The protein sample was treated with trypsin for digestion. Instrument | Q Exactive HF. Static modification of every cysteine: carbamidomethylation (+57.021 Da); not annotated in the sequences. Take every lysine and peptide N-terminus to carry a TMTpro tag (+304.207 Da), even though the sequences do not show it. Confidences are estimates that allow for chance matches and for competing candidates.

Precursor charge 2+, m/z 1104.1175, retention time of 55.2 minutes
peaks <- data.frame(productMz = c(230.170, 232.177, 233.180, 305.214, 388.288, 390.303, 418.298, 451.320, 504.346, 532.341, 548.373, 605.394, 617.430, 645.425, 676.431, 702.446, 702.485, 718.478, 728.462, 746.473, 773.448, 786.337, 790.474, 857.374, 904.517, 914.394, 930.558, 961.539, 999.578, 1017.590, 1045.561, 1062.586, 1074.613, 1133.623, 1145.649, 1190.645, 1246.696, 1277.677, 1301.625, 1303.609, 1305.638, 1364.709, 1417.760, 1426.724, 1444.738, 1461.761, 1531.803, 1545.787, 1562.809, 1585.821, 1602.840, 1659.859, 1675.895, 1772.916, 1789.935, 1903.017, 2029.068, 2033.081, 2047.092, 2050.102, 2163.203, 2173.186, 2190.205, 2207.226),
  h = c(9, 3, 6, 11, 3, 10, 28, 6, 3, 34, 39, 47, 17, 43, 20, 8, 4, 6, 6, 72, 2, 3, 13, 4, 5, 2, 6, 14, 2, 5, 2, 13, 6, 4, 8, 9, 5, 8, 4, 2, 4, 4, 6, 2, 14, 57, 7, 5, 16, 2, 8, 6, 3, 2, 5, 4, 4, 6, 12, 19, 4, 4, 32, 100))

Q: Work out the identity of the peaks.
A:
ion	m/z
y1 +K	451.32
y2 +P	548.37
y3 +G	605.39
y4 +A	676.43
y5 +N	790.47
y6 +N	904.52
y7 +G	961.54
y8 +T	1062.59
y9 +A	1133.62
y10 +G	1190.65
y11 +S	1277.68
y12 +S	1364.71
y13 +P	1461.76
y14 +T	1562.81
y15 +I	1675.90
y16 +N	1789.94
b1 +L	418.30
b2 +N	532.34
b3 +I	645.43
b4 +T	746.47
b6 +PS	930.56
b7 +S	1017.59
b8 +G	1074.61
b9 +A	1145.65
b10 +T	1246.70
b12 +GN	1417.76
b13 +N	1531.80
b14 +A	1602.84
b15 +G	1659.86
y5-NH3	773.45
y8-NH3	1045.56
y13-NH3	1444.74
y14-NH3	1545.79
y16-NH3	1772.92
b4-H2O	728.46
b7-H2O	999.58
b14-NH3	1585.82
a1	390.30
a2	504.35
a3	617.43
a4	718.48
precursor	2207.23
intact tag	305.21

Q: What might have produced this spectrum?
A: LNITPSSGATGNNAGPK
Est. probability: 99%

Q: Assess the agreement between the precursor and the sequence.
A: From the calculated m/z, 1104.1174, an error of +0.1 ppm follows.